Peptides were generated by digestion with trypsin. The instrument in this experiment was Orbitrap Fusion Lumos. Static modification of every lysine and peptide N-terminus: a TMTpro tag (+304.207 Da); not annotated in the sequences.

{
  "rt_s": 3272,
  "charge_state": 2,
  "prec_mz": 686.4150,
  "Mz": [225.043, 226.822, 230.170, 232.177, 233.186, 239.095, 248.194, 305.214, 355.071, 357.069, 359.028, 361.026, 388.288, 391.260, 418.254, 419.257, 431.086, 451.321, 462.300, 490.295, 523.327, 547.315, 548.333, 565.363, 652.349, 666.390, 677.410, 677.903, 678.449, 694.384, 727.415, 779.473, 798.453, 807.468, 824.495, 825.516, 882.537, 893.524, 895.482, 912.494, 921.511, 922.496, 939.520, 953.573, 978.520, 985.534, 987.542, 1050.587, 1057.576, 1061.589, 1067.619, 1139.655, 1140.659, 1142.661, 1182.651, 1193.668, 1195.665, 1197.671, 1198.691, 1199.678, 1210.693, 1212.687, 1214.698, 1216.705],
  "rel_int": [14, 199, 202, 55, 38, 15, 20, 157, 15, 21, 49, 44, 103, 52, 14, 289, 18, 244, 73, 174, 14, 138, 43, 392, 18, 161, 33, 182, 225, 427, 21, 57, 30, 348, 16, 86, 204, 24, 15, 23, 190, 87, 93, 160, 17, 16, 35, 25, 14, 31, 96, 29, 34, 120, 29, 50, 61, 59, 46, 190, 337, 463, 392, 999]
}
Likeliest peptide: NAGFINK
Estimated confidence: confident
Bond coverage: 6 of 6 | Order not fixed by the main ion series: none
Fragment annotation: tag ion at 305.214, a1 at 391.260, b1 at 419.257, y1 at 451.321, a2 at 462.300, b2 at 490.295, b3 at 547.315, y2-NH3 at 548.333, y2 at 565.363, a4 at 666.390, precursor-H2O++ at 677.410, precursor-NH3++ at 677.903, y3 at 678.449, b4 at 694.384, a5 at 779.473, b5 at 807.468, y4 at 825.516, y5 at 882.537, b6 at 921.511, y6 at 953.573